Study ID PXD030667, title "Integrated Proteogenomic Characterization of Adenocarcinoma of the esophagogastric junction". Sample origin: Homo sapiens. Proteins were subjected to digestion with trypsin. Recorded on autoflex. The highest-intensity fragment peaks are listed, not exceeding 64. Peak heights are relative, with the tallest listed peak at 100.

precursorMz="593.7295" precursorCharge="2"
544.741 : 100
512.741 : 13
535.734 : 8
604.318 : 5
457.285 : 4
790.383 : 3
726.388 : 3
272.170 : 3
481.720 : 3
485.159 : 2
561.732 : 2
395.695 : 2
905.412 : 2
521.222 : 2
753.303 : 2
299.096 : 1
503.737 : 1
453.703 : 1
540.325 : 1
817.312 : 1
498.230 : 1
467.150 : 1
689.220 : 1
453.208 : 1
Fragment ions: 272.170 -> y2 +PR | 457.285 -> y4 +GK | 604.318 -> y5 +M[+15.9949] | 790.383 -> y7 +GE | 395.695 -> y7^2 | 905.412 -> y8 +D | 453.208 -> y8^2 | 481.720 -> y9^2 +G | 540.325 -> y5-CH4SO | 726.388 -> y7-CH4SO | 299.096 -> b4-H3PO4 | 485.159 -> b6-H3PO4 | 689.220 -> b8-H3PO4 | 817.312 -> b9-H3PO4 | 544.741 -> p-H3PO4^2 | 561.732 -> p-CH4SO^2
First choice: GS[+79.9663]GDGEM[+15.9949]GKPR 0.99
Mods: phosphorylation on S2 and oxidation on M7 | Formula: C42H72N15O21PS | Precursor mass error: -3.5 ppm | Share of listed intensity explained: 82% | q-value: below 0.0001 | Protein match: GDP-mannose 4,6 dehydratase (GMDS, O60547) | Protein positions: 13-23 | Organism: Homo sapiens | Precursor neutral mass: 1185.444 Da | Order taken from the database: G1-S2, G5-E6, G8-K9, P10-R11